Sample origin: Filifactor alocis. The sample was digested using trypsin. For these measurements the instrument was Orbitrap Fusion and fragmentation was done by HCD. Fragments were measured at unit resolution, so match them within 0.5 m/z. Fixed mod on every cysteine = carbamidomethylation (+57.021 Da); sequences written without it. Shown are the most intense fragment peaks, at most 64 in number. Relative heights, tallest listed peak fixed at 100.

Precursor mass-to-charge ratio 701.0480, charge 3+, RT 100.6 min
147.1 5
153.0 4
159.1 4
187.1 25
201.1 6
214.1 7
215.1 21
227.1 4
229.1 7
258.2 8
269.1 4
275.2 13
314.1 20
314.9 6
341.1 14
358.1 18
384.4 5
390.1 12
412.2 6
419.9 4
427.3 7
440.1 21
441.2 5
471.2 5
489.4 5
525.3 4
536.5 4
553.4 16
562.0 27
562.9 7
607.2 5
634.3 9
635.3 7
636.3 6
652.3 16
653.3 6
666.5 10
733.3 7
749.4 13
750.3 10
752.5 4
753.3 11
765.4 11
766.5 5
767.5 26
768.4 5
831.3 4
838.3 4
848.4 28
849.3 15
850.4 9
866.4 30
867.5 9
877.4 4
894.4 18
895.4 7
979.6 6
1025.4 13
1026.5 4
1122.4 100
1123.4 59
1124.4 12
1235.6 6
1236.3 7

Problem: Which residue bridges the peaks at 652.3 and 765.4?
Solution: The spacing of 113.1 matches leucine or isoleucine (L/I), whose residue mass is 113.1.

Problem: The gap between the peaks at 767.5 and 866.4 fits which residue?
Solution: The residue matching the gap of 98.9 is valine (V), residue mass 99.1.

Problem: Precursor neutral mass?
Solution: 2100.122 Da, obtained as 3 × (m/z − 1.00728).

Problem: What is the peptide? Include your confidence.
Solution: TLVLPENVIPMELYVDQK
Assignment confidence: 99%

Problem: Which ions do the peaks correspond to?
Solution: 147.1 (y1), 187.1 (a2), 215.1 (b2), 258.2 (y2-NH3), 275.2 (y2), 314.1 (b3), 390.1 (y3), 427.3 (b4), 471.2 (y4-H2O), 489.4 (y4), 562.0 (y9++), 634.3 (y5-H2O), 652.3 (y5), 653.3 (b6), 749.4 (b7-H2O), 765.4 (y6), 766.5 (y6 isotope), 767.5 (b7), 768.4 (b7 isotope), 848.4 (b8-H2O), 849.3 (b8-H2O isotope), 866.4 (b8), 867.5 (b8 isotope), 877.4 (y7-NH3), 894.4 (y7), 895.4 (y7 isotope), 979.6 (b9), 1025.4 (y8), 1026.5 (y8 isotope), 1122.4 (y9), 1123.4 (y9 isotope), 1235.6 (y10)

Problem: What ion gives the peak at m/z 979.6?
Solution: The signal at m/z 979.6 is annotated b9: the first 9 residues (TLVLPENVI), charge 1+.